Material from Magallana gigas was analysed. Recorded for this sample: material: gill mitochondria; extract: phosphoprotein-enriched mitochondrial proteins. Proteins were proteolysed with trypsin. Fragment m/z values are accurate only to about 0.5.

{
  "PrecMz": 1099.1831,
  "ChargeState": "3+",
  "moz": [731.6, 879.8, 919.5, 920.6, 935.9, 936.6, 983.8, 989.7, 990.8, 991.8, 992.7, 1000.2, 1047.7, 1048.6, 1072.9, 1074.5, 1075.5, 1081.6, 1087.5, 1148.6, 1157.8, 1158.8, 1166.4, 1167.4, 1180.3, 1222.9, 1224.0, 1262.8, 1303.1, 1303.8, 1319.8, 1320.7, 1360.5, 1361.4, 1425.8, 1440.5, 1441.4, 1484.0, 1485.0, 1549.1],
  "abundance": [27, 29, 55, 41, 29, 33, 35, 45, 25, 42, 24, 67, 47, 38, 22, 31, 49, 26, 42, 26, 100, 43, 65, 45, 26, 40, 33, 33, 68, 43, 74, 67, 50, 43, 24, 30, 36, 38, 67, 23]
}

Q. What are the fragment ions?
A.
y_7: 731.6
y_19++: 879.8
y_9: 919.5
y_9 M+1: 920.6
y_20++: 935.9
y_21++: 1000.2
y_11: 1047.7
y_11 M+1: 1048.6
b_20++: 1074.5
y_12: 1148.6
y_24++: 1166.4
b_23-H2O++: 1180.3
y_25++: 1222.9
y_14: 1262.8
y_26++: 1303.1
y_15: 1319.8
y_15 M+1: 1320.7
y_27++: 1360.5
b_12: 1425.8
y_28++: 1440.5
y_29++: 1484.0

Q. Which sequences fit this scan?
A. EAESC[Carbamidomethyl]DC[Carbamidomethyl]IQGFQLTHSLGGGTGAGMGTLLISK (prob. 99%)

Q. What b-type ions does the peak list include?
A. b12 and b20.

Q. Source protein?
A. Tubulin beta chain (Q5NT88), residues 123 to 154 (other genes whose proteins hold it: 3).